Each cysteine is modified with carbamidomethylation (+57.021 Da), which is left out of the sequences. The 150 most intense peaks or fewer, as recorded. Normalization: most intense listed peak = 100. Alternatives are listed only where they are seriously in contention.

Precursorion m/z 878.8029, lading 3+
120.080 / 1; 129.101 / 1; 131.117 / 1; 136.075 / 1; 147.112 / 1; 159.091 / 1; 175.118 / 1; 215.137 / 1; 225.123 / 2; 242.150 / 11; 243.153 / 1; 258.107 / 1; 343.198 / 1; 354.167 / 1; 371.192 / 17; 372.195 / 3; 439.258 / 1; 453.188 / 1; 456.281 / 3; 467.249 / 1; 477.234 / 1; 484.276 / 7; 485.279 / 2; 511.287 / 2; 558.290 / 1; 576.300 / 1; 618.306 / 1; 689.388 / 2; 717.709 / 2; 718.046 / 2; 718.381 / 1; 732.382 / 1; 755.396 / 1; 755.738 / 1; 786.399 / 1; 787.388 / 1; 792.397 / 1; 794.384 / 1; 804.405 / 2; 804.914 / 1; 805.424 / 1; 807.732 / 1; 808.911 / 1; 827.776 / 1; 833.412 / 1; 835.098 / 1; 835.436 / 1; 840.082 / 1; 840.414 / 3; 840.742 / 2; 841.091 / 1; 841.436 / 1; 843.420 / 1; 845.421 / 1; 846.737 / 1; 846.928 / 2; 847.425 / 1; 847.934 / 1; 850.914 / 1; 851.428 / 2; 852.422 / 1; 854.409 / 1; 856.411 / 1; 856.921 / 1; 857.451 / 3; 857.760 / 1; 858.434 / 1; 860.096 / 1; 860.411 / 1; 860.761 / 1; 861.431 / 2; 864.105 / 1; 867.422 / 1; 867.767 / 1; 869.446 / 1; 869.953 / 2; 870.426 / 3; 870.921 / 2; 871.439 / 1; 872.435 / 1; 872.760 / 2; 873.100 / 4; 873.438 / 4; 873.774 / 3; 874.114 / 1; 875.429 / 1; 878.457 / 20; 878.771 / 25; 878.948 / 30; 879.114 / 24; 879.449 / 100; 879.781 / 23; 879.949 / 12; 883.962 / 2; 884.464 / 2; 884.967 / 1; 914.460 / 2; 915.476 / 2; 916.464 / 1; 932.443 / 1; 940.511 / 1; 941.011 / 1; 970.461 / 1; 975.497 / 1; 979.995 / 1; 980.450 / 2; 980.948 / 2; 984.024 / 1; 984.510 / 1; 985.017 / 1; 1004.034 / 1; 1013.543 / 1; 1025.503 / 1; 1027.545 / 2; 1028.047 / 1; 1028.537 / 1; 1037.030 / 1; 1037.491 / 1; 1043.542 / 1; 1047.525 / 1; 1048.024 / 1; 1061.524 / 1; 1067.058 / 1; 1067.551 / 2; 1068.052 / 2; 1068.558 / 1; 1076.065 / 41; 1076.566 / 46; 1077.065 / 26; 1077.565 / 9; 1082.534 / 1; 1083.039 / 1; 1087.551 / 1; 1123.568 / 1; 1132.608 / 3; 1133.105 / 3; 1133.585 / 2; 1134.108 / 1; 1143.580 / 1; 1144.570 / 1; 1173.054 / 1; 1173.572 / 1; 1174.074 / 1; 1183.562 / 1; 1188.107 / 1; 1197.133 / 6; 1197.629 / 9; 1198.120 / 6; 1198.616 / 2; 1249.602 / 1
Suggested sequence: LQEIPSSISAGCLGLSLRYNSLQK
Confidence in the match: 90%
Mass error: +0.8 ppm; Measured neutral mass: 2633.387 Da; Order not shown by the fragments: L1-Q2, S9-S16, L17-Q23
Peak assignments:
129.101	y1-18
136.075	imm Y
147.112	y1
225.123	b2-17
242.150	b2
243.153	b2 13C
258.107	int(QE)
343.198	a3
354.167	b3-17
371.192	b3
372.195	b3 13C
456.281	a4
467.249	b4-17
484.276	b4
485.279	b4 13C
511.287	y8^2
755.396	b7
883.962	y16^2
884.464	y16^2 13C
884.967	y16^2 13C2
940.511	y17^2
941.011	y17^2 13C
975.497	y18-17^2
984.024	y18^2
1027.545	y19^2
1028.047	y19^2 13C
1067.058	y20-18^2
1067.551	y20-17^2
1068.052	y20-17^2 13C
1068.558	y20-17^2 13C2
1076.065	y20^2
1076.566	y20^2 13C
1077.065	y20^2 13C2
1077.565	y20^2 13C3
1132.608	y21^2
1133.105	y21^2 13C
1188.107	y22-18^2
1197.133	y22^2
1197.629	y22^2 13C

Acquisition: Sample conditions: run type: standard. Note that fragmentation was by HCD. These are synthetic peptides, not a digest.